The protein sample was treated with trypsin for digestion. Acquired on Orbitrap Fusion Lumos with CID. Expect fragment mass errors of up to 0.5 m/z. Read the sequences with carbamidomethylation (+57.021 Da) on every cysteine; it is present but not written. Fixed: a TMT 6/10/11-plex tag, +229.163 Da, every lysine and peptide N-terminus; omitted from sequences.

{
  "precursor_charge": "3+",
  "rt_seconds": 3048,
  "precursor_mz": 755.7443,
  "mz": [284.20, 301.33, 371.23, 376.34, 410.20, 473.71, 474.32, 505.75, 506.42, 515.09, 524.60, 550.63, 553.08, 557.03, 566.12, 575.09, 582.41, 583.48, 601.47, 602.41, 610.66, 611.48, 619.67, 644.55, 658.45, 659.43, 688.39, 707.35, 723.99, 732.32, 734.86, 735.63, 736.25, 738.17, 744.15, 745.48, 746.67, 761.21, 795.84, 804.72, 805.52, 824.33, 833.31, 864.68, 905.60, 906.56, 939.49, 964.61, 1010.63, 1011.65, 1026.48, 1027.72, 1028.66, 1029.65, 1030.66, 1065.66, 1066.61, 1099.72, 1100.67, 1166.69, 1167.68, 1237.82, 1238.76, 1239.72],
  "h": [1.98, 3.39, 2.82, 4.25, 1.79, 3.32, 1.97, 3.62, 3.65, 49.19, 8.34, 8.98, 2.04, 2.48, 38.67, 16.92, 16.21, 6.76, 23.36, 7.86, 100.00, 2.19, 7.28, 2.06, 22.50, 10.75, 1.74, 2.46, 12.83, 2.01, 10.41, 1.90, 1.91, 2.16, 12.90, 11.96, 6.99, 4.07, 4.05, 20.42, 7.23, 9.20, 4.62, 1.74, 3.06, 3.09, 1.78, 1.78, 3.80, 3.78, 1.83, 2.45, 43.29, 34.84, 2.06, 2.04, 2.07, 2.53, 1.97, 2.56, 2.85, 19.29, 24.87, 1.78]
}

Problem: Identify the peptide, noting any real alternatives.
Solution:
#1 PSPAPPSTTTAPDASGPQK, 0.99

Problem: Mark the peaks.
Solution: y1 at 376.34; y3 at 601.47; y3^2 at 301.33; y4 at 658.45; y5 at 745.48; y8 at 1028.66; y8^2 at 515.09; y9 at 1099.72; y9^2 at 550.63; b4 at 582.41; b8 at 964.61; b9 at 1065.66; b10 at 1166.69; b11 at 1237.82; b15^2 at 804.72; y8-H2O at 1010.63; b9-H2O^2 at 524.60; b10-H2O^2 at 575.09; b11-H2O^2 at 610.66; y3+i at 602.41; y4+i at 659.43; y5+i at 746.67; y8+i at 1029.65; y9+i at 1100.67

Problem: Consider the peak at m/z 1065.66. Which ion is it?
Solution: The ion b9 accounts for m/z 1065.66: the first 9 residues (PSPAPPSTT), charge 1+.

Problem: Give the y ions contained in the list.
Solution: y1, y3, y4, y5, y8 and y9.

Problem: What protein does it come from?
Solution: Peroxisomal biogenesis factor 19 (PEX19, P40855), residues 34 to 52.

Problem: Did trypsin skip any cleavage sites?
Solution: The peptide contains none.